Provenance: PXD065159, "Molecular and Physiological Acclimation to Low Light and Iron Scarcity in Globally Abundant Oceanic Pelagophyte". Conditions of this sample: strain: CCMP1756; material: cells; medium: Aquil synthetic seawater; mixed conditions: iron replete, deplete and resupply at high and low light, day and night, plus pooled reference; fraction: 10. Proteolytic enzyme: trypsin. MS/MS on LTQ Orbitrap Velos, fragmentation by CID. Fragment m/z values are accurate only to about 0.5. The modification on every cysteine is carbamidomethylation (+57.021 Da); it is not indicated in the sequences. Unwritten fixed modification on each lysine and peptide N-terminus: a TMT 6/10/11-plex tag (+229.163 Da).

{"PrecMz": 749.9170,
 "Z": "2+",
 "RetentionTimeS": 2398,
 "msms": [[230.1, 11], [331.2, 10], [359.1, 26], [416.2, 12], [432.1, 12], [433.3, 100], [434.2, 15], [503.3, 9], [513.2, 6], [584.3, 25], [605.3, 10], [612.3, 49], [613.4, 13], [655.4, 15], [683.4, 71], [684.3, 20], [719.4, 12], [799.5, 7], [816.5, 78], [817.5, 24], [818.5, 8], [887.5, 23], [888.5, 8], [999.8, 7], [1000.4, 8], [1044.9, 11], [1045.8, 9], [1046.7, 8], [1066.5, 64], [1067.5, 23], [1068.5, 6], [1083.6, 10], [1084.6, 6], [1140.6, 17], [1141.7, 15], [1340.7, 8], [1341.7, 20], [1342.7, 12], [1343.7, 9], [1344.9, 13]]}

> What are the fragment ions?
y2+ (433.3), y4+ (605.3), y5+ (719.4), y6+ (816.5), y7+ (887.5), y9+ (1083.6), y10+ (1140.6), b1+ (359.1), b2+ (416.2), b3+ (513.2), b4+ (612.3), b5+ (683.4), b9+ (1066.5), y6-NH3+ (799.5), a1+ (331.2), a4+ (584.3), a5+ (655.4), y2+ isotope (434.2), b4+ isotope (613.4), b5+ isotope (684.3), y6+ isotope (817.5), y7+ isotope (888.5), b9+ isotope (1067.5), y9+ isotope (1084.6), y10+ isotope (1141.7)

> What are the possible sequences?
EGPVAPNGDGK [99%]

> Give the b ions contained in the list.
b1, b2, b3, b4, b5 and b9.

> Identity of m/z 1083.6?
Peak m/z 1083.6 -> y9+: the last 9 residues (PVAPNGDGK), charge 1+.